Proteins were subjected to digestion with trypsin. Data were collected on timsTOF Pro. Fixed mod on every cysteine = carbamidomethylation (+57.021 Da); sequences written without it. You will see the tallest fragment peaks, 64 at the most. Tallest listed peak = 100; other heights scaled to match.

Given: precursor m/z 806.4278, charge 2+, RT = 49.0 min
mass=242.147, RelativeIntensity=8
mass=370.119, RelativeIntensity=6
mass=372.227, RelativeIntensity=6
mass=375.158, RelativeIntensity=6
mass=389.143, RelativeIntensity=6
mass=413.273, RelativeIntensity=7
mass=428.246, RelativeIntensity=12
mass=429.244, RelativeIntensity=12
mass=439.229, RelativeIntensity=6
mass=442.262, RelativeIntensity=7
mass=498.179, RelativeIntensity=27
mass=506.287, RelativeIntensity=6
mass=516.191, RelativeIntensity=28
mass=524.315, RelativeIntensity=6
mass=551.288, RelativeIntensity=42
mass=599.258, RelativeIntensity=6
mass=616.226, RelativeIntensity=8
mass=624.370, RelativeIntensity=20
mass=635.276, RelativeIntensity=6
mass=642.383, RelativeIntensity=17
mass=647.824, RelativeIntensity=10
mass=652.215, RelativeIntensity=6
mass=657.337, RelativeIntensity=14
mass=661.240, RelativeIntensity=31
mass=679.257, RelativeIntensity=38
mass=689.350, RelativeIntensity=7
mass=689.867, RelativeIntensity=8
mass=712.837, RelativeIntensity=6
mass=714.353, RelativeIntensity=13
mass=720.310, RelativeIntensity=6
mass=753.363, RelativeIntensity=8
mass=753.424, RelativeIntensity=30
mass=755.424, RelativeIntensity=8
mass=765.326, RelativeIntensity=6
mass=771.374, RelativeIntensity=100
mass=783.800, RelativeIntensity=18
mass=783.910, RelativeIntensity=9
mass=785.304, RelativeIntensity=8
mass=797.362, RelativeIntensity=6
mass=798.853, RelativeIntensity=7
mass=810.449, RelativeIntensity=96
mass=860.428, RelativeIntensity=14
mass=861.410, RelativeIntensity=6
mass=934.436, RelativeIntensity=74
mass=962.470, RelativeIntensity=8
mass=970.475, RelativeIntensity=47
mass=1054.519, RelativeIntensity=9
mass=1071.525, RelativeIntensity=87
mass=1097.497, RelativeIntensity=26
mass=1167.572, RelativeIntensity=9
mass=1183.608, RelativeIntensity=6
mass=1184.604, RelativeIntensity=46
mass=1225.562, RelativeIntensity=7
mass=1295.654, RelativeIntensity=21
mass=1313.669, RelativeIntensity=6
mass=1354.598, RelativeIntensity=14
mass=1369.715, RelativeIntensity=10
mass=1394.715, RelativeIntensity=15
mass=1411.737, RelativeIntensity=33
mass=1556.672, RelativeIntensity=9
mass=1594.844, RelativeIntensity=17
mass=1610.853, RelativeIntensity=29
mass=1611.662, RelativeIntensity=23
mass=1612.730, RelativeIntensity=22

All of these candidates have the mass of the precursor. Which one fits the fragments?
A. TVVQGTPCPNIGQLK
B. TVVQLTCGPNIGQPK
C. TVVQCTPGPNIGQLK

Candidate B, TVVQLTCGPNIGQPK. Ion types: b and y; matched: 5 for A, 11 for B and 5 for C.

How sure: very high
Ions assigned: 372.227 = y3, 429.244 = y4, 753.424 = y7, 810.449 = y8, 970.475 = y9, 1071.525 = y10, 1184.604 = y11, 1411.737 = y13, 428.246 = b4, 642.383 = b6, 1183.608 = b11, 1167.572 = y11-NH3, 1295.654 = y12-NH3, 647.824 = y12-H2O(2+), 1394.715 = y13-NH3, 524.315 = b5-NH3, 624.370 = b6-H2O, 442.262 = int(VQLT)